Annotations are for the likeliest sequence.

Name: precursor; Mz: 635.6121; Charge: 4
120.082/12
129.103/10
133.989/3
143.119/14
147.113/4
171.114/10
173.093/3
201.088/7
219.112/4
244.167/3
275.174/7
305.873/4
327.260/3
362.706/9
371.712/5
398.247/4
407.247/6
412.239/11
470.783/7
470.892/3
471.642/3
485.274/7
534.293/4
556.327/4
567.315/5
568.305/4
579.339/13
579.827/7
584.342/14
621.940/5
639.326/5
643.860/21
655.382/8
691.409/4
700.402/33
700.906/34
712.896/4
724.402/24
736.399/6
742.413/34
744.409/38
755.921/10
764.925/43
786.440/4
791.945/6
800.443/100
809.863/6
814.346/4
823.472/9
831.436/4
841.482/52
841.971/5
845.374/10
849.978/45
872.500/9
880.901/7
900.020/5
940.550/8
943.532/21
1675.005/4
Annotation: 147.113 is y1; 275.174 is y2; 744.409 is y6; 872.500 is y7; 943.532 is y8; 579.339 is y10²⁺; 643.860 is y11²⁺; 700.402 is y12²⁺; 764.925 is y13²⁺; 800.443 is y14²⁺; 849.978 is y15²⁺; 171.114 is b2; 485.274 is b5; 584.342 is b6; 655.382 is b7; 742.413 is b8; 371.712 is b8²⁺; 841.482 is b9; 940.550 is b10; 470.783 is b10²⁺; 129.103 is y1-H2O; 755.921 is y13-H2O²⁺; 567.315 is b6-NH3; 724.402 is b8-H2O; 362.706 is b8-H2O²⁺; 823.472 is b9-H2O; 412.239 is b9-H2O²⁺; 143.119 is a2; 173.093 is internal-AE-CO; 201.088 is internal-AE; 700.906 is y12²⁺ isotope
Proposed sequence: GIDKAVASVVAELETLAKPTRDQK (99%)
Mods: none
Elemental formula: C110H191N31O37
Monoisotopic mass: 2538.4017 Da
Precursor mass error: +6.9 ppm
Explained intensity: 81%
Bond coverage: 16 of 23
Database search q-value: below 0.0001
Protein match: Chaperonin GroEL (groL, A0A4V0YRB5)
Protein positions: 119-142
Residues the ladder does not order: G1-I2, D3-A5, T15-L16, P19-D22

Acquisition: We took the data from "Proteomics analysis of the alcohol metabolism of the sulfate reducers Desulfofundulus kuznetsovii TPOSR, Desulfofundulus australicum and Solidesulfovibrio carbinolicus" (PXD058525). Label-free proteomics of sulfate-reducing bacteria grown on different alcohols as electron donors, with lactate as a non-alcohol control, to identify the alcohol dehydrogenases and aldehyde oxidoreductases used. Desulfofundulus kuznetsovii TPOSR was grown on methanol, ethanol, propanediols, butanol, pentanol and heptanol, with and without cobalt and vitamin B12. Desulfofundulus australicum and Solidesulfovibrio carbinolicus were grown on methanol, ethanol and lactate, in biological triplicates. Recorded for this sample: material: cells; genotype: wild type; treatment: electron donor: methanol; dose: 20 mM; medium: sulfate basal medium with cobalt and vitamin B12; time: mid-exponential phase. The protease here was trypsin. Fragment spectra were generated by HCD and measured on Orbitrap Exploris 480.